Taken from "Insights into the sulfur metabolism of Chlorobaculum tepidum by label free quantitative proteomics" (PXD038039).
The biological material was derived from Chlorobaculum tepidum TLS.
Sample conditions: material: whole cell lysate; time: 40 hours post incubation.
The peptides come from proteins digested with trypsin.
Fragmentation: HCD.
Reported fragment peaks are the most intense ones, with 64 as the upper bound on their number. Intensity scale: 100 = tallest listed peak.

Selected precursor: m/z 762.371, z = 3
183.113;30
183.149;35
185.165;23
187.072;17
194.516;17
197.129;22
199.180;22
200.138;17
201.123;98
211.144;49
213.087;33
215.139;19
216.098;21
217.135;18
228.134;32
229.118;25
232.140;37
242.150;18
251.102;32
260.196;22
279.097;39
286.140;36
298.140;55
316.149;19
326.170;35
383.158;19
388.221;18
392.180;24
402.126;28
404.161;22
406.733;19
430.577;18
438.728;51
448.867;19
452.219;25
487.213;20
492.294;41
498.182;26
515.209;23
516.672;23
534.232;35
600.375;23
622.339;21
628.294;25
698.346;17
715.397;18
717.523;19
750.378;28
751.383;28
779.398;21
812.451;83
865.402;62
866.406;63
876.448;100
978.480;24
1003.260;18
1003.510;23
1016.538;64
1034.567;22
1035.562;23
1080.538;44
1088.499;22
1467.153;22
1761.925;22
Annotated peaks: y4 = 452.219 | y7 +DLV = 779.398 | y8 +P = 876.448 | y8^2 = 438.728 | y10 +GF = 1080.538 | b4 = 402.126 | b5 +I = 515.209 | b6 +I = 628.294 | y4-64 = 388.221 | y6-64 = 600.375 | y7-64 = 715.397 | y8-64 = 812.451 | y10-64 = 1016.538 | b5-17 = 498.182 | b10-18 = 1088.499 | a5 = 487.213
Ranked matches:
- NGDDIIYDLSVGFPDLVM(+15.99)GTK - 90%
Formula: C101H157N23O35S; Theoretical neutral mass: 2284.0933 Da; Source protein: Chaperone protein DnaJ (dnaJ, Q8KCD8); Location: 290-310; Species: Chlorobaculum tepidum
Likely interfering peptide: DGLVGNLLDDYEIDEEFLGR, charge 3, m/z 761.37; its peaks: y2 = 232.140 | b3 = 286.140 | y4 = 492.294 | y6 = 750.378 | y7 = 865.402